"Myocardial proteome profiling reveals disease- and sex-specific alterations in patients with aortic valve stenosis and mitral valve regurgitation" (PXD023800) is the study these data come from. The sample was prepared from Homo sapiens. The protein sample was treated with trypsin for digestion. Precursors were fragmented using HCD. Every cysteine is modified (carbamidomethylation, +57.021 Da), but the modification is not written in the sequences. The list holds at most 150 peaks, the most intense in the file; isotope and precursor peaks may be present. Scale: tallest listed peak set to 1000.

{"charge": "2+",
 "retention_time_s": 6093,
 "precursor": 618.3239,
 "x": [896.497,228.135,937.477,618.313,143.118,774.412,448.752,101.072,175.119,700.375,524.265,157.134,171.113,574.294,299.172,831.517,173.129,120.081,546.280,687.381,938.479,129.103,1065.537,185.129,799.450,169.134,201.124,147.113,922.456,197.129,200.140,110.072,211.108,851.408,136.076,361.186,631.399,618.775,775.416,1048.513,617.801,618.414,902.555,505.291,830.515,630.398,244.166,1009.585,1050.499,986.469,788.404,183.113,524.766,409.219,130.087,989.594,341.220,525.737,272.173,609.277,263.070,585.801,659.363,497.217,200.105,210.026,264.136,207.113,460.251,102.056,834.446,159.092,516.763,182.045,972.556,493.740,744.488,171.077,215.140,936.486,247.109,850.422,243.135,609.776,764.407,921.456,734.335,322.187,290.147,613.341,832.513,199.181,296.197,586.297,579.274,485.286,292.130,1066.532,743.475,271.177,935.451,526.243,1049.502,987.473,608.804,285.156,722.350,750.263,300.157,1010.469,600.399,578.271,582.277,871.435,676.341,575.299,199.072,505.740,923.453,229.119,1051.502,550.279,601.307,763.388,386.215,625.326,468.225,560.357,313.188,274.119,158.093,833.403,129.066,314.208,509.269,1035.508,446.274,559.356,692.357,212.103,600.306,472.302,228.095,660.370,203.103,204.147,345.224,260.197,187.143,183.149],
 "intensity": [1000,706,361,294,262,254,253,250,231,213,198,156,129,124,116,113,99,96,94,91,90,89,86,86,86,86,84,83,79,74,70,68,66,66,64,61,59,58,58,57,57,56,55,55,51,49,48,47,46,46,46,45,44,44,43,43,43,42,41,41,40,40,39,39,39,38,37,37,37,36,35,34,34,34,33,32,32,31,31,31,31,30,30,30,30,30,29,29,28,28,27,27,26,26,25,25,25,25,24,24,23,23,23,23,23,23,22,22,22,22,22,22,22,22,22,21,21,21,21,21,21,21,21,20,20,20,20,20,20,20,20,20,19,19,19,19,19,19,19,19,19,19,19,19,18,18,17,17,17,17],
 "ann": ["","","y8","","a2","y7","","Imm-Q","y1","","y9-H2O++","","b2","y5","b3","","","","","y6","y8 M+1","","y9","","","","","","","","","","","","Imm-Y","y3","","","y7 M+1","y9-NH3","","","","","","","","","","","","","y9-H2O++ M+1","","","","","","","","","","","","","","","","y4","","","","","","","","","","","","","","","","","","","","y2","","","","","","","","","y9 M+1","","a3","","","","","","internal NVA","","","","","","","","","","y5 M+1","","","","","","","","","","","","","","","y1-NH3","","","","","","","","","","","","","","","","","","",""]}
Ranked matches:
1. GIQYSLNVADR [99%]
Formula: C53H86N16O18
Calculated monoisotopic mass: 1234.6306 Da
Explained intensity: 27%
Backbone bonds with an ion: 9 of 10
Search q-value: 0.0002
Protein: Dystrobrevin alpha (DTNA, Q9Y4J8)
Position in protein: 391-401
Taxon: Homo sapiens
Precursor neutral mass: 1234.633 Da
Residues whose order the peaks leave open: G1-I2
Apparently also in the isolation window: LNIPVSQVNPR [z=2] - 228.135 b2, 272.173 y2, 341.220 b3, 386.215 y3, 485.286 y4, 613.341 y5, 700.375 y6, 799.450 y7, 896.497 y8, 1009.585 y9